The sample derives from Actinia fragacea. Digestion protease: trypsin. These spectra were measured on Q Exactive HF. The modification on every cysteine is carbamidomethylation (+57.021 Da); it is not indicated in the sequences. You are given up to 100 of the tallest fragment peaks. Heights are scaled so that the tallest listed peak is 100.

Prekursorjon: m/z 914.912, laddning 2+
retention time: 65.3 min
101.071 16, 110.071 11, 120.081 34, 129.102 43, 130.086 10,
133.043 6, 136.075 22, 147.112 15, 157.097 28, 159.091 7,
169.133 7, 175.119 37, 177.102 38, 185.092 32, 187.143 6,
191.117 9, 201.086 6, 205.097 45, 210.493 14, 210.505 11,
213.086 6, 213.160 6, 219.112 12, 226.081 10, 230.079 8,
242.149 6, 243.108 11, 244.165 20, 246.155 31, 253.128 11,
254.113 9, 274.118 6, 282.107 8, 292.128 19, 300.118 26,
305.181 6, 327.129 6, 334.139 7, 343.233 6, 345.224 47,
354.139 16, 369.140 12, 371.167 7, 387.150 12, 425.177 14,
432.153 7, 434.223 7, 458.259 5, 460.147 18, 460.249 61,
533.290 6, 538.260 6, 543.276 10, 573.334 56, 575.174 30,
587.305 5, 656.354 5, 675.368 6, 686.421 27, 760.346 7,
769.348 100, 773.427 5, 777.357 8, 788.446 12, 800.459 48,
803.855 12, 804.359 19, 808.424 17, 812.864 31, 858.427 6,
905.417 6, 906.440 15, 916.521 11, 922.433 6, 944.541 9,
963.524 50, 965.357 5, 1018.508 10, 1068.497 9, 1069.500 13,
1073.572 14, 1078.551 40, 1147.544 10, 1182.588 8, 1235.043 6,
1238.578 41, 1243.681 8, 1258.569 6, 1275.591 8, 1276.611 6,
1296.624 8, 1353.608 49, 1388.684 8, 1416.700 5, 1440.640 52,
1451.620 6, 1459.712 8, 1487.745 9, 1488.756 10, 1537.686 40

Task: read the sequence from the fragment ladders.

The uncharged mass of the precursor at m/z 914.912 (2+) is 1827.809 Da.

Start at 19.018 (water plus a proton) and follow the y series from the C-terminus:
y1 175.119: +156.101 = R
y2 246.155: +71.036 = A
y3 345.224: +99.069 = V
y4 460.249: +115.025 = D
y5 573.334: +113.085 = L/I
y6 686.421: +113.087 = L/I
y7 800.459: +114.038 = N
y8 963.524: +163.065 = Y
y9 1078.551: +115.027 = D
y10 1238.578: +160.027 = C(+57.02)
y11 1353.608: +115.030 = D
y12 1440.640: +87.032 = S
y13 1537.686: +97.046 = P
Delta mass, final y ion to intact peptide (MH+): 291.13 = a mass that would fit Q + Y

Start at 1.007 (a proton) and follow the b series from the N-terminus:
b2 205.097: +204.090 = a mass that would fit F + G
b3 292.128: +87.031 = S

The steps fix (204.090 Da)SPSDCDYNLLDVAR, where a mass stands for residues that they leave open. L stands for leucine or isoleucine, which have the same mass.

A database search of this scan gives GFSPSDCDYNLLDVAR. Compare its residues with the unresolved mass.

204.090 Da is GF, whose residues add up to 204.090.
The peptide's calculated mass is 1827.810 Da.

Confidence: very strong
Peaks accounted for: 175.119 y1, 246.155 y2, 345.224 y3, 460.249 y4, 573.334 y5, 686.421 y6, 800.459 y7, 963.524 y8, 1078.551 y9, 1238.578 y10, 1353.608 y11, 1440.640 y12, 1537.686 y13, 769.348 y13(2+), 812.864 y14(2+), 205.097 b2, 292.128 b3, 760.346 y13-H2O(2+), 803.855 y14-H2O(2+), 804.359 y14-NH3(2+), 274.118 b3-H2O, 371.167 b4-H2O, 177.102 a2, 157.097 SP-CO internal, 185.092 SP internal, 282.107 PSD-H2O internal, 300.118 PSD internal, 387.150 SPSD internal, 460.147 PSDC internal, 575.174 PSDCD internal, 120.081 immonium F, 133.043 immonium C(cam), 136.075 immonium Y